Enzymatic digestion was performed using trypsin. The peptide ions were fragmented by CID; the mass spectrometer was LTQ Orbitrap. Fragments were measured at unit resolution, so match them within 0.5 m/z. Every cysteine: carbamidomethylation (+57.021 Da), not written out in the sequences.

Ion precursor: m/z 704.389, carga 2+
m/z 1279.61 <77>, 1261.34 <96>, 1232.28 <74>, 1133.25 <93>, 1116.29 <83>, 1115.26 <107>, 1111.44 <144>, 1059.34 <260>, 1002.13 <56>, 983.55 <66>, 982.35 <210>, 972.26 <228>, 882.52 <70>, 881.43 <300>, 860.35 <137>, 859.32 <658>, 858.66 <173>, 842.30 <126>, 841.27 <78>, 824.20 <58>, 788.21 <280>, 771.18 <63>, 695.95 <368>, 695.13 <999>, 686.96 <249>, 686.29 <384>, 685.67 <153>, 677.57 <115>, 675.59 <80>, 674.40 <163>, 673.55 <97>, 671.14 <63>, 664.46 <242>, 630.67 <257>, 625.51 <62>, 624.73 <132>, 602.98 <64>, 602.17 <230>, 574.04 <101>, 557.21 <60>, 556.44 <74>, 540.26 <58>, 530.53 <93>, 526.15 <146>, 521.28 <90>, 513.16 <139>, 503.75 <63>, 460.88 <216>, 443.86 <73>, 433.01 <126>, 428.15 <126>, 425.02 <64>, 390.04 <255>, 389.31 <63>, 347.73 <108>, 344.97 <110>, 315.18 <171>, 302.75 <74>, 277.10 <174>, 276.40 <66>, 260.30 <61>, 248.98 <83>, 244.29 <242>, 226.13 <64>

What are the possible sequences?
FGGSSLANGTQLKK
ID confidence: 99%

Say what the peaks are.
p-18^2+: 695.13
y8: 859.32
y7: 788.21
y10: 1059.34
y13^2+: 630.67
b7-18 or y12^2+: 602.17
y9: 972.26
y6: 674.40
y8 iso1: 860.35
y8-17: 842.30
b12-18: 1115.26
b13: 1261.34
b12: 1133.25
y6 iso1: 675.59
y8-18: 841.27
y7-17: 771.18
b11-18: 1002.13

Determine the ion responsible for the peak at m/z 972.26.
That's y9 at m/z 972.26, in other words the last 9 residues (LANGTQLKK), charge 1+.

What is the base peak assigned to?
That's p-18^2+ at m/z 695.13, in other words the whole peptide after loss of water.

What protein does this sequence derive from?
Aspartokinase (C8U37_105124, A0A2T5IN30), residues 6 to 19.